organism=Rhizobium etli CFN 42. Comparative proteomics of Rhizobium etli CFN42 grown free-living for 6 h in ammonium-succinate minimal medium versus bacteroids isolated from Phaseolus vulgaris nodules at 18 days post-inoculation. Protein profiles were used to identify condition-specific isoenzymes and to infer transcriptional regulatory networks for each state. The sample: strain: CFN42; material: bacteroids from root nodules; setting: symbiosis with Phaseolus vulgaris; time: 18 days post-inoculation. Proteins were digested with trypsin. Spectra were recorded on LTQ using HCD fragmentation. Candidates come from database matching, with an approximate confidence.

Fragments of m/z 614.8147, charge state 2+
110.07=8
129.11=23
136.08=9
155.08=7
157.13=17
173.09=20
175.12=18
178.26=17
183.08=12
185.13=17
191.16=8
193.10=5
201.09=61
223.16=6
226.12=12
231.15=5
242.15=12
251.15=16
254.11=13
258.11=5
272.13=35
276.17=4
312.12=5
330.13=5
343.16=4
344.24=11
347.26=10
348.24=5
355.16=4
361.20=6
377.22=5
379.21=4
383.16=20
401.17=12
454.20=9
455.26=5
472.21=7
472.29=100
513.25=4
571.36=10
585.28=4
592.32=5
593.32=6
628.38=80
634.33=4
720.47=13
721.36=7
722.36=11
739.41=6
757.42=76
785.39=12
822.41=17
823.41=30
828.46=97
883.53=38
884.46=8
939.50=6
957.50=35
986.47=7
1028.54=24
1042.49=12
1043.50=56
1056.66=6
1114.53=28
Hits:
- EAAEAEGVPVTR, probability 99%
Mods: none | Formula: C51H85N15O20 | Calculated mass: 1227.6095 Da | Precursor mass error: +4.3 ppm | Backbone bonds with an ion: 9 of 11 | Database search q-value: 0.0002 | Measured neutral mass: 1227.615 Da
Fragment annotation:
mz,ion
175.12,y1
276.17,y2
472.29,y4
571.36,y5
628.38,y6
757.42,y7
828.46,y8
957.50,y9
1028.54,y10
201.09,b2
272.13,b3
401.17,b4
472.21,b5
455.26,y4-NH3
739.41,y7-H2O
939.50,y9-H2O
183.08,b2-H2O
254.11,b3-H2O
383.16,b4-H2O
454.20,b5-H2O
173.09,a2
258.11,int AEG
312.12,int EAE-H2O
330.13,int EAE
343.16,int AAEA